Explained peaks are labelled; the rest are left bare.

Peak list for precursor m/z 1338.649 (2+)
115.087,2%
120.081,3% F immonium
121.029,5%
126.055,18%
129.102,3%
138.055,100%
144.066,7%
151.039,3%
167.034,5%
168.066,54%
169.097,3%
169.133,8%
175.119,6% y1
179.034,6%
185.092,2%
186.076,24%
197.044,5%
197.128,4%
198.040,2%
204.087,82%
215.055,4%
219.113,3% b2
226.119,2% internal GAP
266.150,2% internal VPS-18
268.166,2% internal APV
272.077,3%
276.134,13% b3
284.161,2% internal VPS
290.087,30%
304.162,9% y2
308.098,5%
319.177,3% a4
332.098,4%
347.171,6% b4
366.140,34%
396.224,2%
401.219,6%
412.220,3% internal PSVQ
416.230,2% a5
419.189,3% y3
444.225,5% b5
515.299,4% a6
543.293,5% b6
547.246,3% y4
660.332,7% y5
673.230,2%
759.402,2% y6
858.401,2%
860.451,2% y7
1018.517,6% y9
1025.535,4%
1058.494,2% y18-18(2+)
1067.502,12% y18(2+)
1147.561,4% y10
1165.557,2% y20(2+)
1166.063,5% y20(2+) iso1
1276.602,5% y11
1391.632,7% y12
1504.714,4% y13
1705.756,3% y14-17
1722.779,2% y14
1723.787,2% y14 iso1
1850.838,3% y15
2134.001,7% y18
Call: AFGAPVPSVQW[Dioxidation]LDEEGTTVLQDER - 90%
Mods: dioxidation on W11
Chemical formula: C117H178N30O42
Calculated monoisotopic mass: 2675.2715 Da
Explained intensity: 26%
Bond coverage: 19 of 23
Measured neutral mass: 2675.283 Da
Residues the ladder does not order: A1-F2, P7-V9, G16-T17

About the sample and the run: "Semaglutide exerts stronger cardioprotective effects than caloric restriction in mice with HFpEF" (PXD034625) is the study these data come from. The analysed material came from Mus musculus. Experimental condition: material: blood plasma. Proteolysis: trypsin. MS2 fragmentation method: HCD.